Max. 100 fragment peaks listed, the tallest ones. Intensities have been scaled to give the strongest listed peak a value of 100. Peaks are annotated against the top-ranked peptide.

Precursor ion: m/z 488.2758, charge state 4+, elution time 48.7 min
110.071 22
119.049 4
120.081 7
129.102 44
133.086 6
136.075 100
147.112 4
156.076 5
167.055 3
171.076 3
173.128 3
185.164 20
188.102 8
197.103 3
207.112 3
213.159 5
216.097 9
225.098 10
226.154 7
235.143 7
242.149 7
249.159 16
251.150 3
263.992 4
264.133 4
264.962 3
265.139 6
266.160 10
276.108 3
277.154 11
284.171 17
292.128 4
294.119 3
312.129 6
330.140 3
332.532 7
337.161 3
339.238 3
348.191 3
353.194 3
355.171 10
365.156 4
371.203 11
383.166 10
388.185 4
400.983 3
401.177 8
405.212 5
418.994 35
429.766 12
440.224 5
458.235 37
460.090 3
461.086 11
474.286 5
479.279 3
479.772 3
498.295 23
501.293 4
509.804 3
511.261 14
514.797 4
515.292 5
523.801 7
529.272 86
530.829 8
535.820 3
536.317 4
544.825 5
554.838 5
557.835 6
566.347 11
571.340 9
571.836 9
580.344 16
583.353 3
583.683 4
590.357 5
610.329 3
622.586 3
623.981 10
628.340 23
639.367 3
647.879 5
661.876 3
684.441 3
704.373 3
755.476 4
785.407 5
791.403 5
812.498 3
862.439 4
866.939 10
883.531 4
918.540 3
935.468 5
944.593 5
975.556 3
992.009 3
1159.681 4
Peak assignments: 147.112 y1 +K, 284.171 y2 +H, 371.203 y3 +S, 458.235 y4 +S, 529.272 y5 +A, 265.139 y5^2, 628.340 y6 +V, 791.403 y7 +Y, 862.439 y8 +A, 216.097 b2 +NT, 684.441 b6, 812.498 b7 +Q, 975.556 b8 +Y, 544.825 b9^2 +L, 1159.681 b10 +A, 580.344 b10^2, 661.876 b11^2 +Y, 129.102 y1-H2O, 266.160 y2-H2O, 353.194 y3-H2O, 440.224 y4-H2O, 511.261 y5-H2O, 610.329 y6-H2O, 479.279 b8-H2O^2, 479.772 b8-NH3^2, 535.820 b9-H2O^2, 536.317 b9-NH3^2, 571.340 b10-H2O^2, 571.836 b10-NH3^2, 188.102 a2, 185.164 internal VI-CO, 197.103 internal SH-CO, 213.159 internal VI, 225.098 internal SH, 242.149 internal IQ, 249.159 internal YL-CO, 264.133 internal QY-CO, 277.154 internal YL, 292.128 internal QY, 294.119 internal SSH-H2O, 312.129 internal SSH, 348.191 internal YLA, 383.166 internal ASSH, 405.212 internal IQY, 110.071 immonium H, 136.075 immonium Y
Sequences that fit:
* NTKKVIQYLAYVASSHK [99%]
Modifications: none; Theoretical neutral mass: 1949.0734 Da; Intensity explained: 64%; Bond coverage: 12 of 16; From protein: Myosin-9 (MYH9, P35579); Precursor neutral mass: 1949.074 Da; Residues whose order the peaks leave open: N1-T2, K3-I6

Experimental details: Derived from Homo sapiens. Experimental condition: material: tumor tissue; clinical group: clear cell renal cell carcinoma; extract: HLA class II peptides (Tü39 and L243 immunoprecipitation). The peptides were not produced by a protease digestion step. Setup: LTQ Orbitrap, HCD.